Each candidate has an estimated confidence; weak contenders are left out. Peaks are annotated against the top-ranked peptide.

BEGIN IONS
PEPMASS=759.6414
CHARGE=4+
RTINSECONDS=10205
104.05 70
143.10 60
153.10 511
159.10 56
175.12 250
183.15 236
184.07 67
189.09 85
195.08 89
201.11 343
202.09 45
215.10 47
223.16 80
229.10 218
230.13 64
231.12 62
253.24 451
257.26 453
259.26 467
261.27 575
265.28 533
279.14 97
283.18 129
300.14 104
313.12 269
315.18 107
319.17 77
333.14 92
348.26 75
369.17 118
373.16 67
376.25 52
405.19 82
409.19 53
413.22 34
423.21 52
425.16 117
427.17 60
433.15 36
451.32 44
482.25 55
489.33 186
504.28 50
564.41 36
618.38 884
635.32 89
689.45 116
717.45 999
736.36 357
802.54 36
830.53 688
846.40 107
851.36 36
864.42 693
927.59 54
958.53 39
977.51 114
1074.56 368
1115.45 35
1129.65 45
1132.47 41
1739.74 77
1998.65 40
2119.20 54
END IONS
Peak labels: 104.05 -> immonium M | 175.12 -> y1 | 300.14 -> int. PMA | 376.25 -> b1 | 413.22 -> int. IPMA | 489.33 -> b2 | 504.28 -> y4 | 618.38 -> b3 | 635.32 -> y5 | 689.45 -> a4 | 717.45 -> b4 | 736.36 -> y6 | 802.54 -> a5 | 830.53 -> b5 | 864.42 -> y7 | 927.59 -> b6 | 977.51 -> y8 | 1074.56 -> y9 | 1129.65 -> b8
Matches:
1. [TMTpro]-ALEVIPMALSENSGMNPIQTMTEVR | 99%
Modifications: a TMTpro tag on the N-terminus
Formula: C123[13C]7H220N32[15N]2O42S3
Share of listed intensity explained: 45%
Bonds covered: 14 of 24
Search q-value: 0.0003
Protein match: T-complex protein 1 subunit epsilon (Cct5, G3H7K5)
Residues: 454-478
Neutral mass: 3034.536 Da
Residues the ladder does not order: M7-A8, L9-N16, T22-V24

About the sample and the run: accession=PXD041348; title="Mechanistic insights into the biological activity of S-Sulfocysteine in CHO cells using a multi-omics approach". The material is from Cricetulus griseus. Sample details: run type: fraction series; strain: CHO-K1 GS; material: cells; extract: tryptic peptides, high pH reversed-phase fraction; fraction: fraction 3. The digesting enzyme was trypsin. Instrument of acquisition: timsTOF Pro.